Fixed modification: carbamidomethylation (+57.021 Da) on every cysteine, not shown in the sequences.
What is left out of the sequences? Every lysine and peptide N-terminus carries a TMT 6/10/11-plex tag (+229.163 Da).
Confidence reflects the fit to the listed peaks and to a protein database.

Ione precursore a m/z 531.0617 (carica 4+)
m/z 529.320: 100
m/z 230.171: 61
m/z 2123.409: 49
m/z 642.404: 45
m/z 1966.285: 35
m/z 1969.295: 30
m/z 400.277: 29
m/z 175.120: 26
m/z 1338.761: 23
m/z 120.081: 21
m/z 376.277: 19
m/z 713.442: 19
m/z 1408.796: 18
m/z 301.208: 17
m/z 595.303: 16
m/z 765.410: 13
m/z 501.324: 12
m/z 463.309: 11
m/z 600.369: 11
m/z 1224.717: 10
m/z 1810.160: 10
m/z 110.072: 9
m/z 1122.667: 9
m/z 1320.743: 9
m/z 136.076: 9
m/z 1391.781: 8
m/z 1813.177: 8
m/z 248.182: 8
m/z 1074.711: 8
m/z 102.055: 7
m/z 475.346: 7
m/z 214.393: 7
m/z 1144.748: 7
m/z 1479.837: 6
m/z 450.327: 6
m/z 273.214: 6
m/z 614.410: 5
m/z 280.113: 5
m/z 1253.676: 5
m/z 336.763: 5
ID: AVELAANTKGICFIR [secure, 99%]
Mods: only the fixed ones | Molecular formula: C89[13C]8H163N23[15N]2O25S | Error: -0.2 ppm | Share of listed intensity explained: 60% | Protein match: Transketolase (TKT, P29401) | Protein positions: 457-471 | Taxon: Homo sapiens | Order taken from the database: A6-T8, G10-I11, C12-I14
Assignments: 175.120 y1, 595.303 y4, 765.410 y6, 1122.667 y7, 1408.796 y10, 1479.837 y11, 301.208 b1, 400.277 b2, 529.320 b3, 642.404 b4, 713.442 b5, 1320.743 y9-NH3, 1391.781 y10-NH3, 273.214 a1, 501.324 a3, 614.410 a4, 102.055 imm. E, 120.081 imm. F, 230.171 tag ion

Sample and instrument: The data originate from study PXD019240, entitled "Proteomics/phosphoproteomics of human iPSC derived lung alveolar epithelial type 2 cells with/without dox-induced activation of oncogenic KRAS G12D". Sample: Homo sapiens. Recorded for this sample: strain: iPSC line with NKX2-1 GFP and SFTPC tdTomato reporters; material: iPSC-derived alveolar epithelial type 2 cells; genotype: doxycycline-inducible KRAS G12D in AAVS1; extract: whole proteome; tmt mix: doxycycline vs vehicle. Digestion was done with trypsin. The experiment used Q Exactive HF-X as its mass spectrometer. Fragment peaks have been charge-reduced to 1+ wherever their charge could be determined.